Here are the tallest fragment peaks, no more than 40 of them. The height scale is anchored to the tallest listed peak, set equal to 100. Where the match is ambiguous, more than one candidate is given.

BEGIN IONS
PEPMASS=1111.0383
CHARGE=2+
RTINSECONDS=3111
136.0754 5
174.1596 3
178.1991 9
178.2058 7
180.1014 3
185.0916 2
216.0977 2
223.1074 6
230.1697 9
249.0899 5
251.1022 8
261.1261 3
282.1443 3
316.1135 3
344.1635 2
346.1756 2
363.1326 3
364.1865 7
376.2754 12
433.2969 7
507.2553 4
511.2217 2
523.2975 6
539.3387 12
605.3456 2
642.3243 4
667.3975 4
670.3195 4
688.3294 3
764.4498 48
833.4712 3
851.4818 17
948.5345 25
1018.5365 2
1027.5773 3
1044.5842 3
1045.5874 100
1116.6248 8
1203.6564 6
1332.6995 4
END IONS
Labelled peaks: y1 (376.2754) | y2 (539.3387) | y3 (667.3975) | y4 (764.4498) | y5 (851.4818) | y6 (948.5345) | y7 (1045.5874) | y8 (1116.6248) | y9 (1203.6564) | y10 (1332.6995) | b2 (251.1022) | b3 (364.1865) | b4 (511.2217) | y5-H2O (833.4712) | y7-H2O (1027.5773) | b3-H2O (346.1756) | a2 (223.1074) | int PS (185.0916) | int TN (216.0977) | int M[+15.9949]T (249.0899) | int LM[+15.9949] (261.1261) | int PPS (282.1443) | int M[+15.9949]TN (363.1326) | int PPSPQ (507.2553) | int PPSPQY (670.3195) | imm. Y (136.0754) | whole tag (230.1697)
Likeliest peptide: SYLM[+15.9949]TNYESAPPSPQYK[+229.1629], 0.99
Precursor mass error: +0.4 ppm | Explained intensity: 85% | From protein: Gamma-glutamylcyclotransferase (Ggct, Q9D7X8) | Residues: 124-140 | Neutral mass: 2220.062 Da

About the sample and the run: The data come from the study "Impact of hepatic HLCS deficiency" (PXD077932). The analysed material came from Mus musculus. Liver lysed in 8 M urea/TEAB, digested with LysC and trypsin, TMT 10-plex labelled, basic pH reverse-phase fractionation into 24 fractions, each run 2 h on Easy nLC 1200 with Orbitrap Fusion Lumos, HCD MS2. Experimental condition: run type: fraction series; material: liver; genotype: Hlcs floxed; time: 24 h fasted; tmt mix: eGFP-injected control and iCre-injected Hlcs liver knockout; fraction: 19. The protease here was trypsin. Peptides were fragmented with HCD and the spectra were recorded on Orbitrap Fusion Lumos.